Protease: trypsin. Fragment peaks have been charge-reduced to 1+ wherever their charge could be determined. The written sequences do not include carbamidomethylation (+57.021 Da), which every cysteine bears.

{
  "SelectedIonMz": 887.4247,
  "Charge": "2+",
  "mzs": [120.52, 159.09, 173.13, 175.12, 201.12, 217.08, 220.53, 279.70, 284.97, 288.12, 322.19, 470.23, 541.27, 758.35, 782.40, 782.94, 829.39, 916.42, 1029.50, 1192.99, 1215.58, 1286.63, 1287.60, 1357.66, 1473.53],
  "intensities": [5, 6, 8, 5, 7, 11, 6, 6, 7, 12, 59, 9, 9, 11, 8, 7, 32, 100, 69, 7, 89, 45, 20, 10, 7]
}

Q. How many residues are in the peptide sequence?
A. Number of residues: 16.

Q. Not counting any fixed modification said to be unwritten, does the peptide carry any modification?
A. No.

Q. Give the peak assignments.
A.
  175.12 y1 +R
  322.19 y2 +F
  758.35 y6
  829.39 y7 +A
  916.42 y8 +S
  1029.50 y9 +L
  1215.58 y10 +W
  1286.63 y11 +A
  1357.66 y12 +A
  201.12 b2 +SL
  470.23 b5-H2O
  541.27 b6-H2O
  173.13 a2
  217.08 internal SE
  288.12 internal SEA
  159.09 immonium W

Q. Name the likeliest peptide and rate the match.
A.
#1 SLSEAAWLSAYSADFR (confident)

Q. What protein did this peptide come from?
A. RNA cytidine acetyltransferase (LOC113500035, A0A7E5W744, Trichoplusia ni), residues 718 to 733.